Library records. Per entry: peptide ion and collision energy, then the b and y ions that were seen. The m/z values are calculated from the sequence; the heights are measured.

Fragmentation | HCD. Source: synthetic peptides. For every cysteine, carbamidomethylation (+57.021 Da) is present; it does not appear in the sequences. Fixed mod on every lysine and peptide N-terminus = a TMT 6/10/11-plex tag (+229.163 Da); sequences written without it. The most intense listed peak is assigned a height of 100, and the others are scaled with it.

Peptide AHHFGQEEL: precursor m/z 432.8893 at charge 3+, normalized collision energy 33
132.10 | 61 <y1>
288.17 | 53 <b3^2>
301.21 | 11 <b1>
361.70 | 35 <b4^2>
390.21 | 61 <b5^2>
438.27 | 66 <b2>
454.24 | 100 <b6^2>
518.76 | 98 <b7^2>
575.33 | 48 <b3>
583.28 | 29 <b8^2>
722.39 | 14 <b4>
779.42 | 9 <b5>

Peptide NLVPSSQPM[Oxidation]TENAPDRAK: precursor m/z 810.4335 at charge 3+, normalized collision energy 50
302.21 | 6 <y3^2>
344.21 | 100 <b1>
376.28 | 15 <y1>
408.25 | 1 <y5^2>
443.77 | 1 <y6^2>
447.31 | 10 <y2>
457.30 | 62 <b2>
500.79 | 2 <y7^2>
556.37 | 33 <b3>
565.31 | 5 <y8^2>
603.41 | 9 <y3>
740.45 | 2 <b5>
815.49 | 3 <y5>
827.48 | 2 <b6>
886.53 | 2 <y6>
955.54 | 1 <b7>
1000.57 | 3 <y7>
1129.62 | 2 <y8>
1230.66 | 2 <y9>

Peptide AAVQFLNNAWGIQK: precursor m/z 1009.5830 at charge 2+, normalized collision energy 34
301.21 | 51 <b1>
372.24 | 97 <b2>
376.28 | 85 <y1>
471.31 | 100 <b3>
504.33 | 80 <y2>
580.32 | 4 <y8^2>
599.37 | 97 <b4>
617.42 | 21 <y3>
674.44 | 92 <y4>
746.44 | 63 <b5>
774.43 | 1 <y11^2>
859.52 | 44 <b6>
860.52 | 69 <y5>
931.56 | 29 <y6>
973.57 | 21 <b7>
1045.60 | 21 <y7>
1087.61 | 25 <b8>
1158.65 | 31 <b9>
1159.64 | 39 <y8>
1272.73 | 19 <y9>
1344.73 | 9 <b10>
1401.75 | 8 <b11>
1419.79 | 12 <y10>
1514.83 | 6 <b12>
1547.85 | 8 <y11>
1642.89 | 2 <b13>
1646.92 | 2 <y12>
1717.96 | 1 <y13>

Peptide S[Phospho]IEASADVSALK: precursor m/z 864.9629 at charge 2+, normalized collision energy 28
376.28 | 100 <y1>
397.17 | 39 <b1>
489.36 | 34 <y2>
560.40 | 26 <y3>
639.30 | 27 <b3>
647.43 | 37 <y4>
710.33 | 19 <b4>
746.50 | 59 <y5>
797.36 | 5 <b5>
861.52 | 18 <y6>
932.56 | 15 <y7>
983.43 | 20 <b7>
1019.59 | 24 <y8>
1082.50 | 5 <b8>
1090.63 | 25 <y9>
1219.67 | 17 <y10>
1332.76 | 8 <y11>
1353.65 | 4 <b11>

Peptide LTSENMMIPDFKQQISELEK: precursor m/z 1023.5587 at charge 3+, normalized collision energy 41
343.25 | 81 <b1>
376.28 | 72 <y1>
444.30 | 35 <b2>
505.32 | 37 <y2>
531.33 | 22 <b3>
618.40 | 30 <y3>
660.38 | 48 <b4>
747.45 | 17 <y4>
774.42 | 100 <b5>
780.97 | 10 <y9^2>
834.48 | 43 <y5>
854.51 | 17 <y10^2>
905.46 | 80 <b6>
947.56 | 16 <y6>
960.55 | 13 <y12^2>
1036.50 | 61 <b7>
1075.62 | 9 <y7>
1149.58 | 26 <b8>
1203.68 | 10 <y8>
1361.66 | 5 <b10>

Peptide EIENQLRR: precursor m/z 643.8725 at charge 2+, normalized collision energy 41
175.12 | 100 <y1>
331.22 | 12 <y2>
359.21 | 32 <b1>
444.30 | 6 <y3>
464.77 | 3 <y7^2>
472.30 | 18 <b2>
556.82 | 9 <b7^2>
601.34 | 24 <b3>
686.41 | 4 <y5>
715.38 | 17 <b4>
815.45 | 8 <y6>
843.44 | 24 <b5>
928.53 | 6 <y7>
956.53 | 14 <b6>
1112.63 | 20 <b7>

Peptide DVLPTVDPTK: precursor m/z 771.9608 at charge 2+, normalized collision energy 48
345.20 | 100 <b1>
376.28 | 17 <y1>
444.27 | 34 <b2>
445.26 | 4 <y6^2>
477.32 | 7 <y2>
557.35 | 12 <b3>
574.38 | 26 <y3>
654.40 | 1 <b4>
689.40 | 1 <y4>
755.45 | 1 <b5>

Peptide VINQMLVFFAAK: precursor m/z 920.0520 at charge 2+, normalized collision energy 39
329.24 | 100 <b1>
376.28 | 82 <y1>
442.32 | 35 <b2>
447.31 | 34 <y2>
518.35 | 23 <y3>
556.37 | 30 <b3>
665.42 | 21 <y4>
684.42 | 41 <b4>
812.49 | 31 <y5>
815.46 | 40 <b5>
928.55 | 28 <b6>
1024.64 | 6 <y7>
1027.62 | 19 <b7>
1155.68 | 7 <y8>
1174.69 | 8 <b8>

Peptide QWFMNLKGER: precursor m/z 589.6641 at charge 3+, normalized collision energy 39
120.08 | 42 <Imm-F>
175.12 | 100 <y1>
304.16 | 12 <y2>
358.23 | 68 <b1>
359.72 | 4 <y4^2>
361.18 | 16 <y3>
416.27 | 10 <y5^2>
473.29 | 5 <y6^2>
538.81 | 13 <y7^2>
544.31 | 42 <b2>
612.34 | 17 <y8^2>
691.38 | 38 <b3>
703.90 | 18 <b7^2>
705.38 | 51 <y9^2>
718.44 | 8 <y4>
732.42 | 10 <b8^2>
796.94 | 44 <b9^2>
822.42 | 16 <b4>
936.46 | 16 <b5>
945.57 | 6 <y6>
1076.61 | 9 <y7>
1223.68 | 5 <y8>
1409.76 | 4 <y9>

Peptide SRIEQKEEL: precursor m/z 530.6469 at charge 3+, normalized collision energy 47
132.10 | 66 <y1>
237.16 | 91 <b2^2>
317.20 | 49 <b1>
358.22 | 71 <b4^2>
422.25 | 26 <b5^2>
473.30 | 37 <b2>
559.32 | 11 <y7^2>
637.37 | 31 <y8^2>
715.43 | 63 <b4>
747.45 | 43 <y4>
843.49 | 100 <b5>
875.50 | 17 <y5>
1004.55 | 17 <y6>
1117.63 | 14 <y7>